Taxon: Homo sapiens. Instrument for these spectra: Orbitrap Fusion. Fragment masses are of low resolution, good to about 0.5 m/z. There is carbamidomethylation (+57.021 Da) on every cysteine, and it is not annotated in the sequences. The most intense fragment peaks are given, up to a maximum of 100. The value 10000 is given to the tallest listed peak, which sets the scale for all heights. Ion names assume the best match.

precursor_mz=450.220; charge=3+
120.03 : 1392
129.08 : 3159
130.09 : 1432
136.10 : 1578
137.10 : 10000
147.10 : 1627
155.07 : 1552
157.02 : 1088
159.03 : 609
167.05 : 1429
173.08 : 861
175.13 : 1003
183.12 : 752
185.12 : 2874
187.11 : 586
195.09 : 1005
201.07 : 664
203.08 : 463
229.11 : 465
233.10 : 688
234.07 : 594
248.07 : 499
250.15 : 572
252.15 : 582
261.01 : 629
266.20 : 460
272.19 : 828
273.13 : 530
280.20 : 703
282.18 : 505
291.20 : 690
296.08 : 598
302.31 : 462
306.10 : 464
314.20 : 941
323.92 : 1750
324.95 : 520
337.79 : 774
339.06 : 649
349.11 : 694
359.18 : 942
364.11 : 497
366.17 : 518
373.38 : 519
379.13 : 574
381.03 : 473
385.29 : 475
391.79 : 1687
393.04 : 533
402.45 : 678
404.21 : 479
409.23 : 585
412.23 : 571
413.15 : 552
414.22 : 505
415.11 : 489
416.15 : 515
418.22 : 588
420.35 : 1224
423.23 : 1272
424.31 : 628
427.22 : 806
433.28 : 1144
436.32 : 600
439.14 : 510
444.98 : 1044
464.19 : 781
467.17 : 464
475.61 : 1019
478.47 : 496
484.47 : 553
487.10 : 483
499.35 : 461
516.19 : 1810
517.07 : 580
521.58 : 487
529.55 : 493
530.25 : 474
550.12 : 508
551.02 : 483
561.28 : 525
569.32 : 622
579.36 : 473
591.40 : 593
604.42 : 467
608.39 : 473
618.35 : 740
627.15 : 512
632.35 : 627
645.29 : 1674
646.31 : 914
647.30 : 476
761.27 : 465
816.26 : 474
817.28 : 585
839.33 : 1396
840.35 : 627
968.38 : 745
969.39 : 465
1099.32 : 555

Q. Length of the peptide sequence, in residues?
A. The peptide is 11 residues long.

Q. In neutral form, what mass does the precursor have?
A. Neutral mass: 1347.638 Da; formula: (m/z − 1.00728) × 3.

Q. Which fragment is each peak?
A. 185.12 y1, 314.20 y2, 516.19 y4, 645.29 y5, 391.79 y6(2+), 839.33 y7, 420.35 y7(2+), 968.38 y8, 618.35 y10(2+), 250.15 b2, 167.05 y1-18, 427.22 y3-18, 517.07 y4 13C, 646.31 y5 13C, 840.35 y7 13C, 969.39 y8 13C

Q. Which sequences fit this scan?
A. {"LK(+8)MEGHEAMER(+10)": "99%"}